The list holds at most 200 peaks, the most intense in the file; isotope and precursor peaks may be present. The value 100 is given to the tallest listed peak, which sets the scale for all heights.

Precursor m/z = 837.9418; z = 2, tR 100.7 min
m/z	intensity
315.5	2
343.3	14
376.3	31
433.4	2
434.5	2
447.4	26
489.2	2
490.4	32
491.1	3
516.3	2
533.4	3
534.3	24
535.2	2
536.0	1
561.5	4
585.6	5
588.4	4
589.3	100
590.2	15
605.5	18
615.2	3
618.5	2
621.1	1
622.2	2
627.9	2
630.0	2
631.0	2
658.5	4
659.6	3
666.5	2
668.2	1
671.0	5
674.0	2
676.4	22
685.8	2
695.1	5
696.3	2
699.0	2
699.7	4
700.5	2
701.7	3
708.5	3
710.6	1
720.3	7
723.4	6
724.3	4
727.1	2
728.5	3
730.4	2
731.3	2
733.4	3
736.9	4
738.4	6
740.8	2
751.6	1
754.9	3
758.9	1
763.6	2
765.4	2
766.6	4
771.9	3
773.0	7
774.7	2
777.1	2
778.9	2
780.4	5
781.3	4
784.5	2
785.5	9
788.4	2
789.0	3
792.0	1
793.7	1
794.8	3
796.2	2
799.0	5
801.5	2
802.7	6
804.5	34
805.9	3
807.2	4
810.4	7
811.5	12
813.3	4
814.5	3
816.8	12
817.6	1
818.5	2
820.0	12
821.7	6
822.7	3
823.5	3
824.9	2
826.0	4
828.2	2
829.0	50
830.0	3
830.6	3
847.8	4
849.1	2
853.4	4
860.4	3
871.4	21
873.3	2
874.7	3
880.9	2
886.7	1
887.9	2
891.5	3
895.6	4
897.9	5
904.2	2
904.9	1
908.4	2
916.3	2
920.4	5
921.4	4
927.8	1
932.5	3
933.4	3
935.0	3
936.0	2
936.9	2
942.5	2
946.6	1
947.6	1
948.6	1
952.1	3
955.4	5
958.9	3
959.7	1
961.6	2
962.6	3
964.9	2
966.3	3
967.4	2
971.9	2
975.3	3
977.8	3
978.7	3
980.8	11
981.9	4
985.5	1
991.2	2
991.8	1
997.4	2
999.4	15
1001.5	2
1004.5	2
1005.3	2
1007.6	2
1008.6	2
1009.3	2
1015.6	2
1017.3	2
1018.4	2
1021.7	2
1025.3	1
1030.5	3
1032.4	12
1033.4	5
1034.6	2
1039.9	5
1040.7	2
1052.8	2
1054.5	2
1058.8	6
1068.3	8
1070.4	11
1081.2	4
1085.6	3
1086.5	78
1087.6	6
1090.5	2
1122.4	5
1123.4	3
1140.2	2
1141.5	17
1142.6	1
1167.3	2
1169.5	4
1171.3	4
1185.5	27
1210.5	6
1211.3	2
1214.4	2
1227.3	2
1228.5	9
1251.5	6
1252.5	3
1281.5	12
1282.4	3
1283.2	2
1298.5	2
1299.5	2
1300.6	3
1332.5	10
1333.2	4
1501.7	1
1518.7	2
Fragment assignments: 376.3 is y1 +K[TMT6plex]; 447.4 is y2 +A; 534.3 is y3 +S; 605.5 is y4 +A; 720.3 is y5 +D; 871.4 is y6 +C[Trioxidation]; 942.5 is y7 +A; 999.4 is y8 +G; 1086.5 is y9 +S; 1185.5 is y10 +V; 1332.5 is y11 +F; 343.3 is b1 +[TMT6plex]-L; 490.4 is b2 +F; 589.3 is b3 +V; 676.4 is b4 +S; 733.4 is b5 +G; 804.5 is b6 +A; 955.4 is b7 +C[Trioxidation]; 1070.4 is b8 +D; 1141.5 is b9 +A; 1228.5 is b10 +S; 516.3 is y3-H2O; 588.4 is y4-NH3; 853.4 is y6-H2O; 1210.5 is b10-H2O; 1281.5 is b11-H2O; 829.0 is parent-H2O++; 535.2 is y3 iso1; 590.2 is b3 iso1; 1087.6 is y9 iso1; 1142.6 is b9 iso1; 1211.3 is b10-H2O iso1; 1282.4 is b11-H2O iso1
Plausible peptides:
1. [TMT6plex]-LFVSGAC[Trioxidation]DASAK[TMT6plex], probability 0.90
Molecular formula: C66[13C]8H121N15[15N]2O24S; Calculated monoisotopic mass: 1673.8700 Da; Protein match: Guanine nucleotide-binding protein G(I)/G(S)/G(T) subunit beta-1 (Gnb1, P62874); Location: 198-209; Species: Mus musculus; Residues whose order the peaks leave open: none

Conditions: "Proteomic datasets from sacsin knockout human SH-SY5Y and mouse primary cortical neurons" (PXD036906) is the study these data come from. Sampled organism(s): Mus musculus. Enzymatic digestion was performed using trypsin. The method of fragmentation was CID. MS2 resolution: low (0.5 m/z tolerance).